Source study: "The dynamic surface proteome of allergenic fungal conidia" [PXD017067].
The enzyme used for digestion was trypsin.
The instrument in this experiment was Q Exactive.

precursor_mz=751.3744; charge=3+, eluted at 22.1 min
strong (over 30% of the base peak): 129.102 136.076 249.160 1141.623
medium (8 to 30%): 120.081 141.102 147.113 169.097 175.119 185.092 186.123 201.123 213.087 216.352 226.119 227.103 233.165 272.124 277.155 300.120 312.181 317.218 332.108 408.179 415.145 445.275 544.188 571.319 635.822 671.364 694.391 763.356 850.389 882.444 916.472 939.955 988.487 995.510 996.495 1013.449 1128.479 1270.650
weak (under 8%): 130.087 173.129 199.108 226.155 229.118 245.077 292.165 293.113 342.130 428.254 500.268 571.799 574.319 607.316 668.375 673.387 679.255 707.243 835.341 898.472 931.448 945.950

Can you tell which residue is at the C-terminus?
K = lysine.

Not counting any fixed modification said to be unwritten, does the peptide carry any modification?
The answer is no.

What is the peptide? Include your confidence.
1. YLPDSDEYKPKNEVEQGIK	secure, 99%

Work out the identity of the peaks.
136.08 (imm(Y)) | 129.10 (y1-H2O) | 249.16 (a2) | 1141.62 (y10) | 882.44 (y15 2+) | 415.15 (int(PDSD)) | 544.19 (int(PDSDE)) | 988.49 (y17 2+) | 147.11 (y1) | 916.47 (y8) | 939.96 (y16 2+) | 332.11 (int(SDE)) | 300.12 (int(PDS)) | 317.22 (y3) | 277.16 (b2) | 571.32 (y10 2+) | 445.28 (y4) | 574.32 (y5) | 130.09 (y1-NH3) | 673.39 (y6) | 931.45 (y16-NH3 2+) | 428.25 (y4-NH3)